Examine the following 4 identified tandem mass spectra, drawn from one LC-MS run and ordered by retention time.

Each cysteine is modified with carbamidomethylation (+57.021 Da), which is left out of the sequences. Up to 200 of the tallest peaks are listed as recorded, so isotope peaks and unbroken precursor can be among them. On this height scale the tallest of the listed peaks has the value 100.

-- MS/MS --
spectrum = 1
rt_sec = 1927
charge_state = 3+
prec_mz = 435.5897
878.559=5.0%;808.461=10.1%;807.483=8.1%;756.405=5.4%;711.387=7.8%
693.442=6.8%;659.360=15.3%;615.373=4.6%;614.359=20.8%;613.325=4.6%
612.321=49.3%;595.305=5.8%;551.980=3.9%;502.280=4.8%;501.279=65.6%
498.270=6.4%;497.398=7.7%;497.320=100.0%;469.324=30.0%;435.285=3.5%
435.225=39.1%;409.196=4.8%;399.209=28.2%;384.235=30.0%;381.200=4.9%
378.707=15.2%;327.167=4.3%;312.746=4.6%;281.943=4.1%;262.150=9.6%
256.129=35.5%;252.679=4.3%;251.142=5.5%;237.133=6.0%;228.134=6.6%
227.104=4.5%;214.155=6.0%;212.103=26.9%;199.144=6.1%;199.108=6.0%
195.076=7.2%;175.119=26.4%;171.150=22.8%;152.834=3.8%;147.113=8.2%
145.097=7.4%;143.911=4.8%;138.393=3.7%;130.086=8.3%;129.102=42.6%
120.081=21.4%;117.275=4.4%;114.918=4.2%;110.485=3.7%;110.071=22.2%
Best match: RLNLPVNVHSR
Confidence in the match: very high, 99%
What each peak is: 110.071 = immonium H | 175.119 = y1+ | 228.134 = int. LN | 237.133 = int. VH | 262.150 = y2+ | 381.200 = y3-H2O+ | 384.235 = b3+ | 399.209 = y3+ | 469.324 = a4+ | 497.320 = b4+ | 612.321 = y5+ | 613.325 = y5+ iso1 | 693.442 = b6+ | 711.387 = y6+ | 807.483 = b7+

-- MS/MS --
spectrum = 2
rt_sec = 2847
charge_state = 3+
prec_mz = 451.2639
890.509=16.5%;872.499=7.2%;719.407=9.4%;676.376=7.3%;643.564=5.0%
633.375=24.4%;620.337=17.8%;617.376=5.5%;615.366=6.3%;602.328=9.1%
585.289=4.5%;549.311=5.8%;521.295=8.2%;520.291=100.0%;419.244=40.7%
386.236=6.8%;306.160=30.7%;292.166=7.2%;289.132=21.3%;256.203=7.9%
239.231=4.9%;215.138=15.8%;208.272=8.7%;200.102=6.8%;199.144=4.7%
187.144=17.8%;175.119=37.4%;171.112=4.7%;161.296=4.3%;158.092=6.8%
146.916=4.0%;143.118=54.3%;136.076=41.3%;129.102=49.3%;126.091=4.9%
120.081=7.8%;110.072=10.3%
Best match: GIYKGTVLTLMR
Confidence in the match: very high, 99%
What each peak is: 136.076 = immonium Y | 143.118 = a2+ | 158.092 = y1-NH3+ | 171.112 = b2+ | 175.119 = y1+ | 187.144 = int. LT-CO | 215.138 = int. LT | 289.132 = y2-NH3+ | 292.166 = int. YK | 306.160 = y2+ | 386.236 = int. KGTV | 419.244 = y3+ | 520.291 = y4+ | 521.295 = y4+ iso1 | 602.328 = b6-H2O+ | 615.366 = y5-H2O+ | 620.337 = b6+ | 633.375 = y5+ | 719.407 = b7+ | 872.499 = y8-H2O+ | 890.509 = y8+

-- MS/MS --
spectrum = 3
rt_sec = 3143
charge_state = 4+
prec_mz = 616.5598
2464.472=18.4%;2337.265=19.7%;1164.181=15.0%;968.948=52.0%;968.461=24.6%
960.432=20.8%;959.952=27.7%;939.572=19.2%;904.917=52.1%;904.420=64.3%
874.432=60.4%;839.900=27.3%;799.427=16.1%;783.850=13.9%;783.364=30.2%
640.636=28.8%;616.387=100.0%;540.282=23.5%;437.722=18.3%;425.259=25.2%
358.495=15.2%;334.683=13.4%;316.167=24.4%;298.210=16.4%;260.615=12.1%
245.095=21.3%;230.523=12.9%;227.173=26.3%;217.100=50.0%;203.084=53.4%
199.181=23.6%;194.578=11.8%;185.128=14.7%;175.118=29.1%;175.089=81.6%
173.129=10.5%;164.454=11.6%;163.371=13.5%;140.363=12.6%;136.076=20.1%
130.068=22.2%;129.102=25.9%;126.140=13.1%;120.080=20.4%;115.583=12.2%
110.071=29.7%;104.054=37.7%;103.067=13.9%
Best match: MALLVQELSSHRWDAADDIHR
Confidence in the match: high, 90%
What each peak is: 104.054 = immonium M | 110.071 = immonium H | 175.089 = a2+ | 175.118 = y1+ | 185.128 = int. AL | 199.181 = int. LL-CO | 203.084 = b2+ | 227.173 = int. LL | 298.210 = int. ALL | 316.167 = b3+ | 425.259 = y3+ | 540.282 = y4+ | 783.364 = y13++ | 839.900 = y14++ | 904.420 = y15++ | 904.917 = y15++ iso1 | 959.952 = y16-NH3++ | 968.461 = y16++

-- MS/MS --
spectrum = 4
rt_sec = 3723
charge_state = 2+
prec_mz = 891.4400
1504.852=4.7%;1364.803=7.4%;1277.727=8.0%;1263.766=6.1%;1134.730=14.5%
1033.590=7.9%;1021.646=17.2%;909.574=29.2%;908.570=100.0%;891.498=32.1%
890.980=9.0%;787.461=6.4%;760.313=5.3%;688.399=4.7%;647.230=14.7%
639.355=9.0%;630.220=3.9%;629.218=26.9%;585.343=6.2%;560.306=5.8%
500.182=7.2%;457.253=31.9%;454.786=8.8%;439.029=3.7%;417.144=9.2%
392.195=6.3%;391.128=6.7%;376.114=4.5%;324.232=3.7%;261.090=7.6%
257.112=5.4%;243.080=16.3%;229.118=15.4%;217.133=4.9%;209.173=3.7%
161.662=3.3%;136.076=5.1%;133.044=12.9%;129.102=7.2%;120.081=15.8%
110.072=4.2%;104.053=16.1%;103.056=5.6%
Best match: [Acetyl]-SMEDPFFVVKGEVQK
Confidence in the match: high, 90%
What each peak is: 104.053 = immonium M | 120.081 = immonium F | 129.102 = y1-H2O+ | 243.080 = b2-H2O+ | 261.090 = b2+ | 392.195 = int. PFF | 560.306 = y5+ | 639.355 = y11++ | 688.399 = y6+ | 787.461 = y7+ | 1033.590 = y9+ | 1277.727 = y11+

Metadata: Species: Homo sapiens. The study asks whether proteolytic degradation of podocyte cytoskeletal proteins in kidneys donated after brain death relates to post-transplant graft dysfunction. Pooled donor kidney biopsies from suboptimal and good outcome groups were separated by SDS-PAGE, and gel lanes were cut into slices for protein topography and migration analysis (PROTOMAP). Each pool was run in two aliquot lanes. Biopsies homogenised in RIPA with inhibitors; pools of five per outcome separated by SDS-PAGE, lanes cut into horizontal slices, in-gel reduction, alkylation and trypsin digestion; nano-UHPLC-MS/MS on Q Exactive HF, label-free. Sample conditions: run type: fraction series; material: kidney cortex biopsy, pooled; fraction: gel slice 17. Protease for the digest: trypsin. The instrument used was Q Exactive HF.